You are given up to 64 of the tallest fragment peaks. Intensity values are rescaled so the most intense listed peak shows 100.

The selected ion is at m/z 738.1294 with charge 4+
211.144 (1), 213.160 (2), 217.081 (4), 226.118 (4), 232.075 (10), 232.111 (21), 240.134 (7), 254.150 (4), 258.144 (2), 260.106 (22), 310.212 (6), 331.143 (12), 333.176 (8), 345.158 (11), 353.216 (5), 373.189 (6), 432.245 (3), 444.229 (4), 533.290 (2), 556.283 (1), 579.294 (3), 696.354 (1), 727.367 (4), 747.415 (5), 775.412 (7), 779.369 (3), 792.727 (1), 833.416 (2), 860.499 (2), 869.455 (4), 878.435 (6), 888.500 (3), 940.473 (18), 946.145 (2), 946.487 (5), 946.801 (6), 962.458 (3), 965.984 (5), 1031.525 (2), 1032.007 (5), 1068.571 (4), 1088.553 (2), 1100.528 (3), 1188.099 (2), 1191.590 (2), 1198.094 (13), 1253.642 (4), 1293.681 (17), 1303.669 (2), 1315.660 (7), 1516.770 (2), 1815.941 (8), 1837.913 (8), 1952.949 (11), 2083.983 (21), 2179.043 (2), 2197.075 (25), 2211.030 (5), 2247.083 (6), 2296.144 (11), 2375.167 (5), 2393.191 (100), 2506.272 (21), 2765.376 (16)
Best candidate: IAC[+57.0215]VLPVLMDGIQSHPQKPFYTVGEK + a sodium ion in place of a proton (+21.982 Da) (site open), 90%
Protein match: Complement component C7 (C7, P10643); Location: 629-654; Species: Homo sapiens; Observed mass: 2948.488 Da
Peak annotations: 2393.191 is y21; 2197.075 is y19; 260.106 is internal C[+57.0215]V; 232.111 is internal C[+57.0215]V-CO; 2083.983 is y18; 2506.272 is y22; 940.473 is y8; 1293.681 is y11; 2765.376 is y24; 331.143 is internal AC[+57.0215]V; 1952.949 is y17; 345.158 is b3; 2296.144 is y20; 232.075 is internal AC[+57.0215]; 1815.941 is y16; 333.176 is y3; 310.212 is internal VLP; 373.189 is internal C[+57.0215]VL; 2375.167 is y21-H2O; 1253.642 is y22++; 226.118 is internal PQ; 1068.571 is y9; 444.229 is b4; 432.245 is y4; 2179.043 is y19-H2O; 1191.590 is b11; 213.160 is internal VL; 258.144 is y2-H2O; 1188.099 is y21-H2O++; 533.290 is y5; 946.145 is y25+++; 696.354 is y6; 211.144 is internal LP

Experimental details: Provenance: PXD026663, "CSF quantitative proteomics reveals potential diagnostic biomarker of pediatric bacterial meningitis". Organism of origin: Homo sapiens. The peptides result from digestion with trypsin. Which instrument? Q Exactive. Processing: isotope clusters collapsed and converted to charge 1; other peaks left as measured.